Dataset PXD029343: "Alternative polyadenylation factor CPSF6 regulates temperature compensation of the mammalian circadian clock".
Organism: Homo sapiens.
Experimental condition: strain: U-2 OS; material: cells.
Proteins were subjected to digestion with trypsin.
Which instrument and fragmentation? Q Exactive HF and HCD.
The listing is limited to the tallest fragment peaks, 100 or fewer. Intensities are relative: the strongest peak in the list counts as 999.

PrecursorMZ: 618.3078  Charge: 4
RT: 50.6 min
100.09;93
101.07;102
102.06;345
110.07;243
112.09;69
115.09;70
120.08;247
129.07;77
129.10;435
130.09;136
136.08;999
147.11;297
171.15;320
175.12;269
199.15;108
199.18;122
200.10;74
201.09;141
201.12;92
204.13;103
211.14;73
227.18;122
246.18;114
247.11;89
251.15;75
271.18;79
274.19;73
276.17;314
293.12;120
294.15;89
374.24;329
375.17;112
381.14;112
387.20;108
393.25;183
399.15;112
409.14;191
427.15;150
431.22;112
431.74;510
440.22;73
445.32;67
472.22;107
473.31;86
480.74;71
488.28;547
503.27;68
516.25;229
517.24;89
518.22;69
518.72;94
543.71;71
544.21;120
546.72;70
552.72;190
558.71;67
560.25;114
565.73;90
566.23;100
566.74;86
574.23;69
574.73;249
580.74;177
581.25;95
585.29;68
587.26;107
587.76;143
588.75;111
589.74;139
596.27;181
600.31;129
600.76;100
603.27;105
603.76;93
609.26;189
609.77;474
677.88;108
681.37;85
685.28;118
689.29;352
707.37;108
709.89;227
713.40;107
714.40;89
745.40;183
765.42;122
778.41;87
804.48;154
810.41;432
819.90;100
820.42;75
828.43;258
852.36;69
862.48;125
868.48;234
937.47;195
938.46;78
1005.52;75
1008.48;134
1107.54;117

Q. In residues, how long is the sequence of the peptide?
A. It contains 22 residues.

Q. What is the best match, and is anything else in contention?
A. M(+15.99)VQGQEYEAGGSVIHPLNLHM(+15.99)K - firm, 99%

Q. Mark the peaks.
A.
y1 147.11
y2 294.15
y7 868.48
y8 1005.52
y8^2 503.27
y12^2 681.37
y13^2 709.89
y14^2 745.40
b2 247.11
b3 375.17
b5 560.25
b6 689.29
b7 852.36
y1-H2O 129.10
y1-NH3 130.09
y7-CH4SO 804.48
y13-CH4SO^2 677.88
y14-CH4SO^2 713.40
imm Q 101.07
imm E 102.06
imm H 110.07
imm Y 136.08

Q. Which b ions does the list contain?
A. b2, b3, b5, b6 and b7.

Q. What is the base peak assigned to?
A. The ion at m/z 136.08 is imm Y, corresponding to the immonium ion of tyrosine.

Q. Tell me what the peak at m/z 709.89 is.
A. Peak m/z 709.89 -> y13^2: the last 13 residues (GGSVIHPLNLHMK), charge 2+.